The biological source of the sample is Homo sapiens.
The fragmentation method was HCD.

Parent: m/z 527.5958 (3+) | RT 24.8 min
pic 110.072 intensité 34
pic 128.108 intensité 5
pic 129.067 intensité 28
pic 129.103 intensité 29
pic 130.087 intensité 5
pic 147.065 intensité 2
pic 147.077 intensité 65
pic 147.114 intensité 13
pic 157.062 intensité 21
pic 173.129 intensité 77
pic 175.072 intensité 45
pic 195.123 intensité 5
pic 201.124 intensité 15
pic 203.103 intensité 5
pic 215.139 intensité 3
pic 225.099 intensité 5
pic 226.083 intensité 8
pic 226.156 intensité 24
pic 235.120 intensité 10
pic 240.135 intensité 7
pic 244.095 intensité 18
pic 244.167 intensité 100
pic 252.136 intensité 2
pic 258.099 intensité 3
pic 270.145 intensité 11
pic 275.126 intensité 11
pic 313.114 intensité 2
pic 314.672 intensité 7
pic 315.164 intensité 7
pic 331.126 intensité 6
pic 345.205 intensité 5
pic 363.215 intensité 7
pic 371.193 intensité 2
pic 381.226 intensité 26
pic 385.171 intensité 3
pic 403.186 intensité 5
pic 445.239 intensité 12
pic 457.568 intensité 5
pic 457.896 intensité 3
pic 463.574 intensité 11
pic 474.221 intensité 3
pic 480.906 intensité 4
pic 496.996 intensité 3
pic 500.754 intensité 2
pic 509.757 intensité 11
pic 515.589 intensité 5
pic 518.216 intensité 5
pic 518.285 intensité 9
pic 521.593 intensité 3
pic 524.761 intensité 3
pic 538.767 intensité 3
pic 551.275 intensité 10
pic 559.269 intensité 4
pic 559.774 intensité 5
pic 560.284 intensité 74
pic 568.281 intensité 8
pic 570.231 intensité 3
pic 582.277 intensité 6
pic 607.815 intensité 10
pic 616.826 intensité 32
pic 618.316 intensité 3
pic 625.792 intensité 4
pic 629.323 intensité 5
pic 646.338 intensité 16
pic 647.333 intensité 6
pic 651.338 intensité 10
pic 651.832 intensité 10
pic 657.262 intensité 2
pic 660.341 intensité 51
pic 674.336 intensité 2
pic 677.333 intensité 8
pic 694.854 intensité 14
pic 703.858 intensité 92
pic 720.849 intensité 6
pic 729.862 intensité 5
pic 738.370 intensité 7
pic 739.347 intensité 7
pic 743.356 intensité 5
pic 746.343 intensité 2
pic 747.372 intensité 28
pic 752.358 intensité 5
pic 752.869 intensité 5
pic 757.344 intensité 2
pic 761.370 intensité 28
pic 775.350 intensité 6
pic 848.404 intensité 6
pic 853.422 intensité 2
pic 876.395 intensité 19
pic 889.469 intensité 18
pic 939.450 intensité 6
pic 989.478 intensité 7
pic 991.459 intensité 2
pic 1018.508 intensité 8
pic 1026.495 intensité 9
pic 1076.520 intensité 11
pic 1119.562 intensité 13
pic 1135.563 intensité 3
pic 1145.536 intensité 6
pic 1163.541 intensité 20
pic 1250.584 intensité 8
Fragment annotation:
m/z 244.17: y2
m/z 703.86: y12^2+
m/z 173.13: int SL-28
m/z 560.28: y9^2+
m/z 147.08: a2
m/z 660.34: y11^2+
m/z 175.07: b2
m/z 110.07: imm H
m/z 616.83: y10^2+
m/z 129.10: y1-18
m/z 747.37: y13^2+
m/z 761.37: y6
m/z 381.23: y3
m/z 226.16: y2-18
m/z 157.06: b2-18
m/z 889.47: y7
m/z 244.10: b3-18
m/z 201.12: int SL
m/z 694.85: y12-18^2+
m/z 1119.56: y9
m/z 147.11: y1
m/z 445.24: y7^2+
m/z 275.13: int HH
m/z 509.76: y8^2+
m/z 651.34: y11-18^2+
m/z 235.12: int HP
m/z 651.83: y11-17^2+
m/z 551.28: y9-18^2+
m/z 607.82: y10-18^2+
m/z 518.29: y4
m/z 1018.51: y8
m/z 738.37: y13-18^2+
m/z 315.16: y5-17^2+
m/z 363.22: y3-18
m/z 331.13: b4-18
m/z 743.36: y6-18
m/z 629.32: y5-17
m/z 518.22: int DQHH
m/z 403.19: int QHH
m/z 130.09: y1-17
m/z 474.22: int TEKD
m/z 215.14: int LT
m/z 521.59: precursor-18^3+
m/z 500.75: y8-18^2+
First choice: SSSSLTEKDQHHPK (confident, 99%)
Modified residues: none; Formula: C65H105N21O25; Monoisotopic mass: 1579.7590 Da; Precursor mass error: +4.1 ppm; Source protein: Protein FAM76B (FAM76B, Q5HYJ3); Taxon: Homo sapiens; Precursor neutral mass: 1579.766 Da